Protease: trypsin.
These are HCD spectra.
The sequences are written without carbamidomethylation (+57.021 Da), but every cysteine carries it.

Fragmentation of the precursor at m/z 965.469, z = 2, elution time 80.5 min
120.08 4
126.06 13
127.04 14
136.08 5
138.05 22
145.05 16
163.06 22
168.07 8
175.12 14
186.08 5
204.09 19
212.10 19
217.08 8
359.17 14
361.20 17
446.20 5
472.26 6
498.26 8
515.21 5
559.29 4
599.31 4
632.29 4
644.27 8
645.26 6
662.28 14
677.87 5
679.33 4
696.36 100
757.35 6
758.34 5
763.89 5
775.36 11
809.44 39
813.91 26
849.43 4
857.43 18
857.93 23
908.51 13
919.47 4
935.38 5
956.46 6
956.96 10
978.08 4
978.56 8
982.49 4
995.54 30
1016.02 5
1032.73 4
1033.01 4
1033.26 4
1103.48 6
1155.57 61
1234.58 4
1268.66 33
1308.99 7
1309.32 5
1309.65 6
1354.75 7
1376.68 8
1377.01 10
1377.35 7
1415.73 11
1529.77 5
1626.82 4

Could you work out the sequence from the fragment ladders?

The neutral mass of the precursor (m/z 965.469, 2+) is 1928.923 Da.

Take water plus a proton (19.018) as the start and read the y series from the C-terminus:
y1 175.12: +156.10 = R
y2 361.20: +186.08 = W
y3 498.26: +137.06 = H
y4 599.31: +101.05 = T
y5 696.36: +97.05 = P
y6 809.44: +113.08 = L/I
y7 908.51: +99.07 = V
y8 995.54: +87.03 = S
y9 1155.57: +160.03 = C(+57.02)
y10 1268.66: +113.09 = L/I
y11 1415.73: +147.07 = F
y12 1529.77: +114.04 = N
y13 1626.82: +97.05 = P
From the final y ion to the full peptide (MH+): 303.11 = a gap that this step does not resolve

b series, N-terminal end first, starting from the mass of a proton (1.007):
b2 217.08: +216.07 = perhaps D + T, or E + S (order unknown)
b? 515.21: +298.13 = a gap that this step does not resolve
b? 662.28: +147.07 = F
b? 775.36: +113.08 = L/I
b? 1234.58: +459.22 = a gap that this step does not resolve

From b 217.08, y 1626.82 and the neutral mass: 87.04 = S

Sequence with mass gaps: [gap 216.07]SPNFLCSVLPTHWR. Leu and Ile weigh the same, so both are written L.

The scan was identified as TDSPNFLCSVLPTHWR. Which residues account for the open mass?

TD weighs 216.075, for the gap of 216.07.
Total: 1928.920 Da calculated, 1928.923 Da from the precursor.

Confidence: 99%
Peak annotations: y1 at 175.12, y2 at 361.20, y3 at 498.26, y4 at 599.31, y5 at 696.36, y6 at 809.44, y7 at 908.51, y8 at 995.54, y9 at 1155.57, y10 at 1268.66, y11 at 1415.73, y12 at 1529.77, y13 at 1626.82, y13++ at 813.91, y14++ at 857.43, b2 at 217.08, b5 at 515.21, b6 at 662.28, b7 at 775.36, b11 at 1234.58, y5-NH3 at 679.33, b6-H2O at 644.27, b6-NH3 at 645.26, b7-H2O at 757.35, b7-NH3 at 758.34, b10-H2O at 1103.48, parent-H2O++ at 956.46, parent-NH3++ at 956.96, int PN at 212.10, int PNF at 359.17, int SPNF at 446.20, int PNFL at 472.26, int PNFLC at 632.29, immonium F at 120.08, y14++ isotope at 857.93